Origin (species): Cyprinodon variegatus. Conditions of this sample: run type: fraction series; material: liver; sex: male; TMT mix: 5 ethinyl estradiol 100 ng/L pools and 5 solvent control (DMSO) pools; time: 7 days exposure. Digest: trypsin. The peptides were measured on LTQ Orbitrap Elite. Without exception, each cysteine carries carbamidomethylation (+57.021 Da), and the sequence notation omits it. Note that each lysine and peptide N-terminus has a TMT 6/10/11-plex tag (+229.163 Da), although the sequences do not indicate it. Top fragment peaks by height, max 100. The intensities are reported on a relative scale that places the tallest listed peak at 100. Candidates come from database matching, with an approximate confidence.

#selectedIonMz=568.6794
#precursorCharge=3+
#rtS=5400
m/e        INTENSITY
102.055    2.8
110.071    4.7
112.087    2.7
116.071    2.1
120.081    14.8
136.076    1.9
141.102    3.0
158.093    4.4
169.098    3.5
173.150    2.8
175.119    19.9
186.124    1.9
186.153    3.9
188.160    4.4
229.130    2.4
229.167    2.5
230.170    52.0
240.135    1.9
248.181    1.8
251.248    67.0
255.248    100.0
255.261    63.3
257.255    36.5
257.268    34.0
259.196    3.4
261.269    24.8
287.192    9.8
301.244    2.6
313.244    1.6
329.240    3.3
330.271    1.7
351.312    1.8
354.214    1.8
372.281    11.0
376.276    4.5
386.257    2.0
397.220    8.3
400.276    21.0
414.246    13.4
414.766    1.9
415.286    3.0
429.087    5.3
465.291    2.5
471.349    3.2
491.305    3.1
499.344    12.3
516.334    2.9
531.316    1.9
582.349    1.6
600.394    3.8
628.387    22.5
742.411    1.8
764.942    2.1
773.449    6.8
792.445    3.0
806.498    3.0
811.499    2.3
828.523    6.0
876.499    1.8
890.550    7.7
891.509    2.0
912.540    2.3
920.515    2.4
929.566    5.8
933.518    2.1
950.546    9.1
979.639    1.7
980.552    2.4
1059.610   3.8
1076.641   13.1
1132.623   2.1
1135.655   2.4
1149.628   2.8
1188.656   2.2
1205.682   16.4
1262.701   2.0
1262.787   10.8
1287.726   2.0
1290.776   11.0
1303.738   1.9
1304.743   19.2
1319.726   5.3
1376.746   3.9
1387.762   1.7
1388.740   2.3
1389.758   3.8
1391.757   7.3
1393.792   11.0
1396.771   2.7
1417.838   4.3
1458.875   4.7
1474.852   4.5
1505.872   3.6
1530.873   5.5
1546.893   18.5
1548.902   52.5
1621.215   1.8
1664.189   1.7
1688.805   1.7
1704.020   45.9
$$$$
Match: GIVEFTGKPAAR [99%]
Modifications: only the fixed ones
Formula: C72[13C]8H132N18[15N]2O20
Calculated monoisotopic mass: 1703.0136 Da
Error: +1.6 ppm
Cleavages seen: 10 of 11
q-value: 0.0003
From protein: Non-POU domain containing, octamer-binding (A0A3Q2CCZ7)
Organism: Cyprinodon variegatus
Observed mass: 1703.016 Da
Order taken from the database: P9-A10
Interpreted peaks:
imm(E)	102.055
imm(R-NH3)	112.087
imm(F)	120.081
y(1)-NH3	158.093
y(1)	175.119
y(2)-NH3	229.130
whole tag	230.170
int(PAA)	240.135
a(1)	259.196
b(1)	287.192
a(2)	372.281
y(5) 2+	386.257
y(4)-NH3	397.220
b(2)	400.276
y(4)	414.246
y(6) 2+	414.766
y(7) 2+	465.291
a(3)	471.349
b(3)	499.344
int(TGK)	516.334
a(4)	600.394
b(4)	628.387
y(6)-NH3	811.499
y(6)	828.523
b(6)	876.499
y(7)-NH3	912.540
y(7)	929.566
b(7)	933.518
y(8)-NH3	1059.610
y(8)	1076.641
y(9)-NH3	1188.656
y(9)	1205.682
a(8)	1262.787
y(10)-NH3	1287.726
b(8)	1290.776
y(10)	1304.743
y(11)	1417.838
b(10)	1458.875
parent	1704.020